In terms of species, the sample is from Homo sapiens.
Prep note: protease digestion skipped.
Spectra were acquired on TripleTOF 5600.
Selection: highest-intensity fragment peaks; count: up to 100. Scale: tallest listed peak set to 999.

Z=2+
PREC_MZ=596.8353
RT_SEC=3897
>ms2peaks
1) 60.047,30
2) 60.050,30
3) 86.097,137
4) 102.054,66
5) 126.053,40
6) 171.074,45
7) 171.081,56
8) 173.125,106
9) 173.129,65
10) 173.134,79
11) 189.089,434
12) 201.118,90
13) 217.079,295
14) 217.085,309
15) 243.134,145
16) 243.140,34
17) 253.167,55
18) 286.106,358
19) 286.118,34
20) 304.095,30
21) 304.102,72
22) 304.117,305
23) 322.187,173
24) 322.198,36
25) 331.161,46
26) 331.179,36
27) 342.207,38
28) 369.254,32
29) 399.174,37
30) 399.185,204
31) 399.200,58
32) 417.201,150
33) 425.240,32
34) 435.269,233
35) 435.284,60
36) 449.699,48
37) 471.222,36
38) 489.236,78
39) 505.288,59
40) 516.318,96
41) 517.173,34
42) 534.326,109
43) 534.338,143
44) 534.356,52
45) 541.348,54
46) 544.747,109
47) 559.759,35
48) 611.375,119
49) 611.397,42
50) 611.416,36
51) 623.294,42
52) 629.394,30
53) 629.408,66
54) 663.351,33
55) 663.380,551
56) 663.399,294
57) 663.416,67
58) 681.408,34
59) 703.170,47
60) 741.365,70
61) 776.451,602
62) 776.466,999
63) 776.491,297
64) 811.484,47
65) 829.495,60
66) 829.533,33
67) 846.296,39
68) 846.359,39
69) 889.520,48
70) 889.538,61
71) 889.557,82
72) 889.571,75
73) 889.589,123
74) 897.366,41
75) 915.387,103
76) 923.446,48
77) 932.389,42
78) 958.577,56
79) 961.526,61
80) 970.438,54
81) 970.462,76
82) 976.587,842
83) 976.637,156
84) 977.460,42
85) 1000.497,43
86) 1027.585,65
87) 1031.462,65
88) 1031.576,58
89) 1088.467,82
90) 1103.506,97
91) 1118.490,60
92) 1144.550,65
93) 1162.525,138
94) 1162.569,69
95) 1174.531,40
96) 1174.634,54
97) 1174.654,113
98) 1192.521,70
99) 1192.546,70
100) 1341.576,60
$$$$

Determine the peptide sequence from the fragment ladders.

With m/z 596.8353 and charge 2+, the precursor has a neutral mass of 1191.656 Da.

y series read C-terminus first; origin at water plus a proton (19.018):
y2 322.187: +303.169 = a gap (could be F + R, in either order)
y3 435.269: +113.082 = L/I
y4 534.338: +99.069 = V
y5 663.380: +129.042 = E
y6 776.466: +113.086 = L/I
y7 889.557: +113.091 = L/I
y8 976.587: +87.030 = S
Spacing between the final y ion and MH+: 216.08 = a gap (could be C + L/I, or D + T, or E + S, in either order)

We read the b series from the N-terminus, starting from a proton (1.007):
b2 217.079: +216.072 = a gap (could be D + T, or E + S, in either order)
b3 304.117: +87.038 = S
b4 417.201: +113.084 = L/I
b ion 1027.585: +610.384 = a stretch of undetermined residues
Last b ion to MH+ minus water: 147.07 = F

b 1027.585 plus y 322.187 differs from the neutral mass plus two protons by 156.10 = R

The steps fix [gap 216.072]SLLEVLRF, where a mass stands for residues that they leave open. I and L are not distinguished.

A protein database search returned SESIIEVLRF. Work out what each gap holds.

- SE: calculated 216.075, observed 216.072
The peptide's calculated mass is 1191.650 Da.

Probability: 99%
What each peak is:
y2 +RF 322.187
y3 +L 435.269
y4 +V 534.338
y5 +E 663.380
y6 +I 776.466
y7 +I 889.557
y8 +S 976.587
b2 +SE 217.079
b3 +S 304.117
b4 +I 417.201
b9 1027.585
y8-H2O 958.577
b3-H2O 286.106
b4-H2O 399.185
b9-H2O(2+) 505.288
a2 189.089
internal-IE 243.134
Imm-L/I 86.097
Imm-E 102.054